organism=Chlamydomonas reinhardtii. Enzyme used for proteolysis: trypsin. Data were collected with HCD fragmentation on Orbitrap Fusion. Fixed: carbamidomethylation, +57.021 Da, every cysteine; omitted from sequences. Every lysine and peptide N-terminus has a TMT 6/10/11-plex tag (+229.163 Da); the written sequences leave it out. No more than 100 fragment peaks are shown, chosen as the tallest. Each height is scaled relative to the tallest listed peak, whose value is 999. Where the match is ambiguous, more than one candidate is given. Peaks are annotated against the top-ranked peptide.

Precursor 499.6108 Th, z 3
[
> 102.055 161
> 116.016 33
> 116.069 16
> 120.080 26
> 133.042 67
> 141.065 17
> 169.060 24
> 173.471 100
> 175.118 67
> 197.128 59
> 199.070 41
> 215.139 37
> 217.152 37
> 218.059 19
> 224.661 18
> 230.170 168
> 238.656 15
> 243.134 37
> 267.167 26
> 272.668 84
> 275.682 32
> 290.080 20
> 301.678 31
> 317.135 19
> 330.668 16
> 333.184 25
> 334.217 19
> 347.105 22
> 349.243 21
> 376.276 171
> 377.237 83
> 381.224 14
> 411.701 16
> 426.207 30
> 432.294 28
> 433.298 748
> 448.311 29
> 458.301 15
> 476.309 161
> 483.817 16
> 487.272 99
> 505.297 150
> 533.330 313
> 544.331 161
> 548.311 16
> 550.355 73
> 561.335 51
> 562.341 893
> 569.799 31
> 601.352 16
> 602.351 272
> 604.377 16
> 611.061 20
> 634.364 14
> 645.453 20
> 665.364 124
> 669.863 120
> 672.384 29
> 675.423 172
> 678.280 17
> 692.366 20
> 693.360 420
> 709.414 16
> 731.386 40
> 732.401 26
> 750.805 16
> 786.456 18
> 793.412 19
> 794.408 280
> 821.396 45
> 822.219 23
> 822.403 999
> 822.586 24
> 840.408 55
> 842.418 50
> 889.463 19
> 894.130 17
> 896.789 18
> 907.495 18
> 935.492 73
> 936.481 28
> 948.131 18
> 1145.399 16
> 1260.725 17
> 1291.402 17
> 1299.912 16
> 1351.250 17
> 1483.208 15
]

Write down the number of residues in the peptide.
Peptide length = 9 residues.

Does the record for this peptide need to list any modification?
No, none.

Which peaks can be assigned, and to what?
y1 at 376.276; y2 at 433.298; y2²⁺ at 217.152; y3 at 562.341; y4 at 675.423; b1 at 377.237; b2 at 476.309; b3 at 533.330; b4 at 693.360; b5 at 822.403; b6 at 935.492; y3-H2O at 544.331; y3-H2O²⁺ at 272.668; y5-H2O at 786.456; b2-H2O at 458.301; a1 at 349.243; a2 at 448.311; a4 at 665.364; a5 at 794.408; a6 at 907.495; int(EI-CO) at 215.139; int(GC) at 218.059; int(EI) at 243.134; int(CE) at 290.080; int(GCE) at 347.105; imm E at 102.055; imm F at 120.080; imm C(cam) at 133.042; cleaved tag at 230.170

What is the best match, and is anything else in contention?
FVGCEIEGK [0.99]

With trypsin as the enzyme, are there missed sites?
None were missed.

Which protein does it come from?
Phosphoglycerate dehydrogenase (CHLRE_07g344550v5, A0A2K3DKU5), residues 226 to 234 (other genes whose proteins hold it: 1).

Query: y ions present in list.
y1, y2, y3 and y4.

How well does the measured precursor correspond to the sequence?
The error is -0.3 ppm relative to the theoretical m/z of 499.6110.